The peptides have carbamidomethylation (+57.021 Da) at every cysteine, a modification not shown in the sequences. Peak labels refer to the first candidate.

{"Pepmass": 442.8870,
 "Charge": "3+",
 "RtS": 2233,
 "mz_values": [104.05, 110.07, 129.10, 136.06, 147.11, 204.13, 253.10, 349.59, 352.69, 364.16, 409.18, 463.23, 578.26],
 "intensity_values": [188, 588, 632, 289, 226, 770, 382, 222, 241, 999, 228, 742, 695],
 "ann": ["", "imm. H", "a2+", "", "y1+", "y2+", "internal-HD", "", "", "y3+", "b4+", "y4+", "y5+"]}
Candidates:
  VGHDLNLDVCGK, almost certain
Modified residues: only the fixed ones
Theoretical neutral mass: 1325.6398 Da
Explained intensity: 85%
Bonds covered: 6 of 11
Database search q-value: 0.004
Taxon: Klebsiella pneumoniae
Neutral mass: 1325.639 Da
Order not shown by the fragments: V1-D4, L5-L7

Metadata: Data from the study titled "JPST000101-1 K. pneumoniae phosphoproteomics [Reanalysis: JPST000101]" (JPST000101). The biological material was derived from Klebsiella pneumoniae. Conditions of this sample: extract: phosphopeptide enrichment. Proteins were cut into peptides with trypsin. The spectra were recorded on TripleTOF 5600.